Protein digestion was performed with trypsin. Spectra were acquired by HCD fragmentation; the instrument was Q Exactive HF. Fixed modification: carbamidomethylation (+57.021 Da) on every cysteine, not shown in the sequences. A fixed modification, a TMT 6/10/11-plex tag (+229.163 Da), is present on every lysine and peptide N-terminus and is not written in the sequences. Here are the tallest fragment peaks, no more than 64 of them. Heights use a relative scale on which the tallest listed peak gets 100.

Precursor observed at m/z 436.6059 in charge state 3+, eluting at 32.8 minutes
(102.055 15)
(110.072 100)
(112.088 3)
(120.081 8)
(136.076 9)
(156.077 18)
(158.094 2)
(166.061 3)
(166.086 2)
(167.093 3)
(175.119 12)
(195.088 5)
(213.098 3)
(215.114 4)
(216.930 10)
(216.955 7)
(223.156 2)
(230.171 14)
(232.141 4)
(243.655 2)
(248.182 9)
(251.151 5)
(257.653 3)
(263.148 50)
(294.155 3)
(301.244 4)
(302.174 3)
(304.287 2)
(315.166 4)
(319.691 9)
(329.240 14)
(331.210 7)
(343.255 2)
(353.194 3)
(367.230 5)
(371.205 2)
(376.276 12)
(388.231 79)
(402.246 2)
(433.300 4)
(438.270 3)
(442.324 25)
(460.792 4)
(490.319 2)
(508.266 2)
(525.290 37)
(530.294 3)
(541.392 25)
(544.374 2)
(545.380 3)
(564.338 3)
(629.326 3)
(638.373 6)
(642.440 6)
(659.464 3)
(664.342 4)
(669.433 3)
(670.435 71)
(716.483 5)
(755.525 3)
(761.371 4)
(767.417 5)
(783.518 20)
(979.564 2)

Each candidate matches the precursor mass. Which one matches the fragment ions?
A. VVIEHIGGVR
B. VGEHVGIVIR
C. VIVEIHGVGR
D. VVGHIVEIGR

C

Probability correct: 99%
Assignments: imm H 110.07 | y4 388.23 | b4 670.44 | y5 2+ 263.15 | y5 525.29 | b2 442.32 | b3 541.39 | b5 783.52 | imm E 102.06 | b1 329.24 | intact tag 230.17 | y1 175.12 | y6 2+ 319.69 | y3 331.21 | y6 638.37 | a4 642.44 | int. HG 195.09 | y7 767.42 | int. IH 251.15 | y2 232.14 | b6 2+ 460.79 | y2-NH3 215.11 | a1 301.24 | a5 755.53 | imm R-NH3 112.09 | int. HG-CO 167.09 | int. HGV 294.16 | y4-NH3 371.21 | y1-NH3 158.09 | int. IH-CO 223.16 | y9 979.56 | y5-NH3 508.27